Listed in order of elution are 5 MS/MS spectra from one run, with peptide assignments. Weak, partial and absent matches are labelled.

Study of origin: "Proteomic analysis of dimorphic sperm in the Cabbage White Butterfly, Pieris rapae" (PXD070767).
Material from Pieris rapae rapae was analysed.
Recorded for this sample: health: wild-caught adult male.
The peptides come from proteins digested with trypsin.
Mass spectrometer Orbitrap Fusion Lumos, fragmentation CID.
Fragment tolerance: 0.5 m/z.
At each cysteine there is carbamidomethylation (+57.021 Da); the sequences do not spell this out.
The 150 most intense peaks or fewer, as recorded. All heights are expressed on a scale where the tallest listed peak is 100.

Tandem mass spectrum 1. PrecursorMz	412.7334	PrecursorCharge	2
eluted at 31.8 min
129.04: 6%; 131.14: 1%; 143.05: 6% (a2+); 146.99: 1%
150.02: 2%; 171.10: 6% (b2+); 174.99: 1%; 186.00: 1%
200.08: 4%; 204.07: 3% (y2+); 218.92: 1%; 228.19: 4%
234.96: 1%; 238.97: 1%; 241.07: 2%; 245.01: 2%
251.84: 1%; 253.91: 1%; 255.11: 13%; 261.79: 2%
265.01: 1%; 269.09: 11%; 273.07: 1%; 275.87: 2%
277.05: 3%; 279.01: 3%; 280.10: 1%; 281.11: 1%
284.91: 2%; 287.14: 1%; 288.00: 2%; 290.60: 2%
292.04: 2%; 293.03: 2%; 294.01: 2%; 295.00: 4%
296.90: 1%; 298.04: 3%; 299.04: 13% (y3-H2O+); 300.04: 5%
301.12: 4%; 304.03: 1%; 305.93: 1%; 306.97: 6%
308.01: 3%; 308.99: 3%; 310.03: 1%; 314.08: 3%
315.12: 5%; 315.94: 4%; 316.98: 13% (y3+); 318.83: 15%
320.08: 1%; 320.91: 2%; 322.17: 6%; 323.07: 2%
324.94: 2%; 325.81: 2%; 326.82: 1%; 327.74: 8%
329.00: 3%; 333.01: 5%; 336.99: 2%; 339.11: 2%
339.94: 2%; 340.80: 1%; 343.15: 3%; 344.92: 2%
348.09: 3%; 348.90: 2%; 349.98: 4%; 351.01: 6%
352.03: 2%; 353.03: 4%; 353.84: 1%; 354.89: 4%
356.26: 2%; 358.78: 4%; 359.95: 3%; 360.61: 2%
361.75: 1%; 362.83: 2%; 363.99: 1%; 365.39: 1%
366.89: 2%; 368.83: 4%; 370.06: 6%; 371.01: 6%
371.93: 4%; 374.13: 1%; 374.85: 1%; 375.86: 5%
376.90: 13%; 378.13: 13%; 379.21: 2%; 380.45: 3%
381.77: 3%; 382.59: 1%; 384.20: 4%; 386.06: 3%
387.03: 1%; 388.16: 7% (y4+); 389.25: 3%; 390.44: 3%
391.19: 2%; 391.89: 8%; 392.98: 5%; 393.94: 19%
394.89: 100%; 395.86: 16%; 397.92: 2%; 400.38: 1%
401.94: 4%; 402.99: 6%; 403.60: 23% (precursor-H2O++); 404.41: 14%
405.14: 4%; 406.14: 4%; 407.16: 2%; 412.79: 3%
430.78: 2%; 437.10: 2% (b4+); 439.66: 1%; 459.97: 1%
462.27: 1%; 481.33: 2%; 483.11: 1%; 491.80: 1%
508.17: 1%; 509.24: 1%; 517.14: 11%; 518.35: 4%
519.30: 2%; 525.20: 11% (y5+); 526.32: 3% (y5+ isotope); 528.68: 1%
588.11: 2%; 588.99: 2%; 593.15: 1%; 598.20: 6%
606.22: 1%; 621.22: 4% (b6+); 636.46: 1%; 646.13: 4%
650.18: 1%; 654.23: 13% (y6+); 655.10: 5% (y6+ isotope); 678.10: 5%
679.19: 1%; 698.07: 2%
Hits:
1. GLEHALGK (highly likely, 85%)
2. other (less likely, 15%)
Mass error: -3.6 ppm | Share of listed intensity explained: 16% | Backbone bonds with an ion: 5 of 7 | Residues whose order the peaks leave open: G1-L2, G7-K8

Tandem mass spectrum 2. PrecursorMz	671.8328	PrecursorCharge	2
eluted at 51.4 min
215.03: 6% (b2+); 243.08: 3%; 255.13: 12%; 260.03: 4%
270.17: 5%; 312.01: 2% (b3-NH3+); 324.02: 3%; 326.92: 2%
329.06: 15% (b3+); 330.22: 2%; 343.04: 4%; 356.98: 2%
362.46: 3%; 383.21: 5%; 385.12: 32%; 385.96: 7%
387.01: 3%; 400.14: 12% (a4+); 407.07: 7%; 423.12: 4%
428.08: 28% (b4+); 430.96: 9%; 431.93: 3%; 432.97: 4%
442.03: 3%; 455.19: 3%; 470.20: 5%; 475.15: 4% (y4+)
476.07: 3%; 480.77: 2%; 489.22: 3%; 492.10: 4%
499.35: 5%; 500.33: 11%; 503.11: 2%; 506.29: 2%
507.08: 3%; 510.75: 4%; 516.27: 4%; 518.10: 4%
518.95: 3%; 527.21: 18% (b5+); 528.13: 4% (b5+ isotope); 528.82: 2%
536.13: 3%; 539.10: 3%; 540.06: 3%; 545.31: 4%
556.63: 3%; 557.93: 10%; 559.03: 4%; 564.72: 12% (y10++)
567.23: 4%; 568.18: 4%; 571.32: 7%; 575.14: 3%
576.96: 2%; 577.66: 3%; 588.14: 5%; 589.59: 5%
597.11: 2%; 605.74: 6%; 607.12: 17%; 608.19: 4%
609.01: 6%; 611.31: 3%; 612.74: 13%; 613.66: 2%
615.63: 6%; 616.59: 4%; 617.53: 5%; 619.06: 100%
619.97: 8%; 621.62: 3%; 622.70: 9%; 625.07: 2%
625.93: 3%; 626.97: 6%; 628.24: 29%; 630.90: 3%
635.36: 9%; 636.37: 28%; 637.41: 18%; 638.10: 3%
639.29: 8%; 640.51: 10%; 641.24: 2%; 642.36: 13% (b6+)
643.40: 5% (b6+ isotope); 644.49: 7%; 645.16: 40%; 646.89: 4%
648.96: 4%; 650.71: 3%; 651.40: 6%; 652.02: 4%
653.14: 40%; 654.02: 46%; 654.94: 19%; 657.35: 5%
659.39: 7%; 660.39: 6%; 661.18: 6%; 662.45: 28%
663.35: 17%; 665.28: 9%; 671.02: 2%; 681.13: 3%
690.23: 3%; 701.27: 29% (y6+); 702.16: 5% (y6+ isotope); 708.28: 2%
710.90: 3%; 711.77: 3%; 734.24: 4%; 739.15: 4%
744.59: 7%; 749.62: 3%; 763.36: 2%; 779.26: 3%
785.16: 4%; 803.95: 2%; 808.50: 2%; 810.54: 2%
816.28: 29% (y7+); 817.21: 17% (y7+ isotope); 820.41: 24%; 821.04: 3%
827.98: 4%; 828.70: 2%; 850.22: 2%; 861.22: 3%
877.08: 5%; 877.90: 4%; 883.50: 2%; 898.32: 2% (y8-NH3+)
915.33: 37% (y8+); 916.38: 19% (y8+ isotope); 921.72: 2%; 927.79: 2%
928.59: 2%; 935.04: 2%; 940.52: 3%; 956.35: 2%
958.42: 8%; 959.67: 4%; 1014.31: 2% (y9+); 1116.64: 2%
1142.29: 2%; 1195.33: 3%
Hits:
1. DVNVVDPEATQR (more likely than not, 70%)
2. other (less likely, 30%)

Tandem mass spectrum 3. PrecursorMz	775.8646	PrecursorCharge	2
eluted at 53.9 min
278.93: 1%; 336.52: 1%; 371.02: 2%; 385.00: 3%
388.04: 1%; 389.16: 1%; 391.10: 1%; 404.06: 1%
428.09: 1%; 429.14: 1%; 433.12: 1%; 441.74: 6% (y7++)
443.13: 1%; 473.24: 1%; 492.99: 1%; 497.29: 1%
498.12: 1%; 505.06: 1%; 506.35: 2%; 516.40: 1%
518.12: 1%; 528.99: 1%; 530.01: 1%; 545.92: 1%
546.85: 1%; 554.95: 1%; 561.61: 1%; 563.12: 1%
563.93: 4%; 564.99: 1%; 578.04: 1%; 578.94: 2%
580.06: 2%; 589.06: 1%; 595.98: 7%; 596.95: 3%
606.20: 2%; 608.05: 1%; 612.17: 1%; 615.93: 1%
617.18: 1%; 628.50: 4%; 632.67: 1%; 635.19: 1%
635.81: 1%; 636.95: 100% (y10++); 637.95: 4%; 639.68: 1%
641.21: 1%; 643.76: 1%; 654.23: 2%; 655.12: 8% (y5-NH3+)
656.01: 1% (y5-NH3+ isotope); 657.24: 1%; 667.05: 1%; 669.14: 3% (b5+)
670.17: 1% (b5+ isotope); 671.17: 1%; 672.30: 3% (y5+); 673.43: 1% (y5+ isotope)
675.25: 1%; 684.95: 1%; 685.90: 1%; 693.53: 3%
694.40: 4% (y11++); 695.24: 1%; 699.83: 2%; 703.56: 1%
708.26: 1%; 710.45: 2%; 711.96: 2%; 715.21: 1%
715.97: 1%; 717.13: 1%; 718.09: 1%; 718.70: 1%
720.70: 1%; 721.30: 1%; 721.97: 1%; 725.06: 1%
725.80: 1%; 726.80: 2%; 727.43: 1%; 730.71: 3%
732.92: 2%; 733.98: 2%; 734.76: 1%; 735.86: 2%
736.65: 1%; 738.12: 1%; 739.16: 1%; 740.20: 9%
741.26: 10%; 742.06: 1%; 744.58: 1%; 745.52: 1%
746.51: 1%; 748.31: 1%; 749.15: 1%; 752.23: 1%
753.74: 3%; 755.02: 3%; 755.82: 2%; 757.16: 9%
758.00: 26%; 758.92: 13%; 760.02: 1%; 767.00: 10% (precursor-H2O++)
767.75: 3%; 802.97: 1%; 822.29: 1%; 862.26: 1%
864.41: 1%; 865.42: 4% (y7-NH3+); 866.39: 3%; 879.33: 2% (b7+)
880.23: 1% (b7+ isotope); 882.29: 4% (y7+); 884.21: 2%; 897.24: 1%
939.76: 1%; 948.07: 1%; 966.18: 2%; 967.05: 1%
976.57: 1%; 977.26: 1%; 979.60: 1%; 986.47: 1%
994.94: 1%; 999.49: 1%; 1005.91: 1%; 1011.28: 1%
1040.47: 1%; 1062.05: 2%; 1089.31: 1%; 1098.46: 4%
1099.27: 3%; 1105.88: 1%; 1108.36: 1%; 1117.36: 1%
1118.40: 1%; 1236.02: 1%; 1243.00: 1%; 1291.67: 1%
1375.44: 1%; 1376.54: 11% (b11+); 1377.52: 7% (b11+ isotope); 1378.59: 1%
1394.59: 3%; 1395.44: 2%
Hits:
1. YDFNEPIPERDR (highly likely, 85%)
2. other (less likely, 15%)
Mass error: -0.9 ppm | Share of listed intensity explained: 41% | Backbone bonds with an ion: 5 of 11 | Residues whose order the peaks leave open: F3-E5, P6-I7, P8-D11

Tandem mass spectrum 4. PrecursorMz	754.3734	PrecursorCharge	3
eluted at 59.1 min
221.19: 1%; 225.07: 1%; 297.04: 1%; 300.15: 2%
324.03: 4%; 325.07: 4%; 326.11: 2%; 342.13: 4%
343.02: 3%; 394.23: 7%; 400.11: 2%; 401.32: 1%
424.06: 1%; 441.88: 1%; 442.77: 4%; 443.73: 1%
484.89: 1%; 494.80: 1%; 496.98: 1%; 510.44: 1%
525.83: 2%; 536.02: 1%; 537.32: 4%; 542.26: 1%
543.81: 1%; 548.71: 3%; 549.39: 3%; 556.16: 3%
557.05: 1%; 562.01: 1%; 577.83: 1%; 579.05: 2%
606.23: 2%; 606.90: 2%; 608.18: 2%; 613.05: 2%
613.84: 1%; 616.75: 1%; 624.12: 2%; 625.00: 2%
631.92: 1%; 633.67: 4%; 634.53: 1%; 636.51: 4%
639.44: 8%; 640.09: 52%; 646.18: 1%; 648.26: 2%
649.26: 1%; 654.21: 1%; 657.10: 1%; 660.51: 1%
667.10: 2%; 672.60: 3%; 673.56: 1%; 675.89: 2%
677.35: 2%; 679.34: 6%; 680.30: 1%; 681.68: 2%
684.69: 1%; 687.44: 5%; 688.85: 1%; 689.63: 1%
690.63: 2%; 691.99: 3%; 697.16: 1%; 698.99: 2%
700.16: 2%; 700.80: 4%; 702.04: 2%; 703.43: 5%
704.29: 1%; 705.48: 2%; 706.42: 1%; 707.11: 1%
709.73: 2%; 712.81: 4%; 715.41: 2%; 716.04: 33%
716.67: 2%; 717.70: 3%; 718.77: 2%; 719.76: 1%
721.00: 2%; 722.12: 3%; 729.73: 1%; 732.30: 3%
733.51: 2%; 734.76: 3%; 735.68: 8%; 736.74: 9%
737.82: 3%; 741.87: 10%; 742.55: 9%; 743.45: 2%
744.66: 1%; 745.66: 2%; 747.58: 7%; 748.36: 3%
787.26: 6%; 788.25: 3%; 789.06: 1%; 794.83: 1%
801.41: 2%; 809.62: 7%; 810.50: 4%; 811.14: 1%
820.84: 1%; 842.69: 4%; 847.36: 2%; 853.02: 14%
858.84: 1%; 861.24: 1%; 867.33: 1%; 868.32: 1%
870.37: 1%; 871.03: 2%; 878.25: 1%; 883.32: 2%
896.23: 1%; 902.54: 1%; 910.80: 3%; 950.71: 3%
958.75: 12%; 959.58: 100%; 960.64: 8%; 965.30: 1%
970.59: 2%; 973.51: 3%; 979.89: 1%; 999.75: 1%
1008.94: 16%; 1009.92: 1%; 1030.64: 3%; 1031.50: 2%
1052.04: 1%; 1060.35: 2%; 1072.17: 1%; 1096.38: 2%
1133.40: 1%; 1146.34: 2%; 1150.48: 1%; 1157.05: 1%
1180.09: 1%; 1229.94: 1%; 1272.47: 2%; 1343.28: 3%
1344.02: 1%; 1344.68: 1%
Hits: no peptide assigned

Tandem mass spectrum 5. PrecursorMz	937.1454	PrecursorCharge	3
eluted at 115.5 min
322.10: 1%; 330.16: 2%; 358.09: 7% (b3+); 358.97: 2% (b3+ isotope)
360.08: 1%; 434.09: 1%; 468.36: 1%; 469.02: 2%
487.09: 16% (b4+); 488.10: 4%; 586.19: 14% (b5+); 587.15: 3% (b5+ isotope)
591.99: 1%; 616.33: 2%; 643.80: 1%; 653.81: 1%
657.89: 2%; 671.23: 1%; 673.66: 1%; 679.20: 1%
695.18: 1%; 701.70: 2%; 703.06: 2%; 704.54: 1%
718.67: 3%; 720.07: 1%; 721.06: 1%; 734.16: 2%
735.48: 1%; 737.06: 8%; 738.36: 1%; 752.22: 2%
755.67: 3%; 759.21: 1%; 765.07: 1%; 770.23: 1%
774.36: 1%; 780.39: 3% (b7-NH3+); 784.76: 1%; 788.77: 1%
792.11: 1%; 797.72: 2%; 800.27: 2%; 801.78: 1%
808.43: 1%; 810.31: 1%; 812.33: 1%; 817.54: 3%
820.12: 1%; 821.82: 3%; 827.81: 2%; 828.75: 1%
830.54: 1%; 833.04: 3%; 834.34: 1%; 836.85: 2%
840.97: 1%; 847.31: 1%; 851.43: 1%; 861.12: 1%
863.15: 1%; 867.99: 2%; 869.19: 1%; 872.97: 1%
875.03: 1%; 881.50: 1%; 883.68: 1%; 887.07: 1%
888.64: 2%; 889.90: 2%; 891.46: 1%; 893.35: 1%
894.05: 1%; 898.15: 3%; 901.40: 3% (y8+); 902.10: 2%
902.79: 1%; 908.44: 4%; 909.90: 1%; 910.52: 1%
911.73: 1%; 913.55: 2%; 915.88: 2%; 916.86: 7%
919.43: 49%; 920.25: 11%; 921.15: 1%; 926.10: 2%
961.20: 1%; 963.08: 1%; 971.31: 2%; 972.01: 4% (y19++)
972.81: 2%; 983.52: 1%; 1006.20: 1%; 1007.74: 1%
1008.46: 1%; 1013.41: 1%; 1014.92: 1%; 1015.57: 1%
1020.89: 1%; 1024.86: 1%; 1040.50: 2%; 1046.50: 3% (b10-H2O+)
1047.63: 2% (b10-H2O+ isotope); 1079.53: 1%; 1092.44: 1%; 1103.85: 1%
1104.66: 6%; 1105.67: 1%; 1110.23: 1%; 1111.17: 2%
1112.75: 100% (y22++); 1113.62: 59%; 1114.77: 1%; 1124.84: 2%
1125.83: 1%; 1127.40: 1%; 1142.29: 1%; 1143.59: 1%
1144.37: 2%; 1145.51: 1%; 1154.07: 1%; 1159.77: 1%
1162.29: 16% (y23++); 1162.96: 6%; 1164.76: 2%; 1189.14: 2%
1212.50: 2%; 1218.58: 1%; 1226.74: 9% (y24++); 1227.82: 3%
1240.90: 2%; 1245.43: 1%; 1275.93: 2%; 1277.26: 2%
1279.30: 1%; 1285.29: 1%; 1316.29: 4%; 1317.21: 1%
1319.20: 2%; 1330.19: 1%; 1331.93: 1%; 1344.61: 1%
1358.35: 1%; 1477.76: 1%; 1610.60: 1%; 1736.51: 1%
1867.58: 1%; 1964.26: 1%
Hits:
1. [+42.0106]-TDVEVPNAPVLSGGAMDVNTALQEVLK (highly likely, 90%)
Mass error: -2.5 ppm | Share of listed intensity explained: 36% | Backbone bonds with an ion: 5 of 26 | Residues whose order the peaks leave open: T1-V3, P6-A8, P9-N19, T20-K27